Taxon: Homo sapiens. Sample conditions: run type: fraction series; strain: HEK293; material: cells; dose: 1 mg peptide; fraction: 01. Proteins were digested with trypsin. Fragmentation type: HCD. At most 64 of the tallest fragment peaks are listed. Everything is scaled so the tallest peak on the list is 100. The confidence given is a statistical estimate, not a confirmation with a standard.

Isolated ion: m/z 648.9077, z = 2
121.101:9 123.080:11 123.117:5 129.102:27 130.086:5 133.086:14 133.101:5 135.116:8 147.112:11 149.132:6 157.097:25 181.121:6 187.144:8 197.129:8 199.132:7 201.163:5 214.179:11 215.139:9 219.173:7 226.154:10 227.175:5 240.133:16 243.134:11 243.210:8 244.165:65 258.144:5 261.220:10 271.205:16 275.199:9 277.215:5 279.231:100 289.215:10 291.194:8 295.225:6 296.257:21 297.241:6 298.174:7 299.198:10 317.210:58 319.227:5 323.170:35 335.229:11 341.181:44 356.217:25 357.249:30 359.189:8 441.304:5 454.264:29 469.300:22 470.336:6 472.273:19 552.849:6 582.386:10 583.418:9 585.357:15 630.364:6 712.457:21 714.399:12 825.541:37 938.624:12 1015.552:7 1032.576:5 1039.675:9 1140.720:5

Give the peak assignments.
y1 = 147.112, y2 = 244.165, y3 = 357.249, y4 = 470.336, y5 = 583.418, y6 = 712.457, y7 = 825.541, y8 = 938.624, y9 = 1039.675, y10 = 1140.720, b1 = 157.097, b2 = 258.144, b3 = 359.189, b4 = 472.273, b5 = 585.357, b6 = 714.399, y1-NH3 = 130.086, y2-H2O = 226.154, b2-H2O = 240.133, b3-H2O = 341.181, b4-H2O = 454.264, a1 = 129.102, int. TL-CO = 187.144, int. TL-H2O = 197.129, int. TL = 215.139, int. LI = 227.175, int. IE = 243.134, int. LIE = 356.217, int. LIEL = 469.300

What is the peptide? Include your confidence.
[Carbamyl]-LTTLIELLLPK (prob. 99%)

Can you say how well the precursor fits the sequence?
That is an error of -4.3 ppm, since the calculated m/z is 648.9105.

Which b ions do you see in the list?
b1, b2, b3, b4, b5 and b6.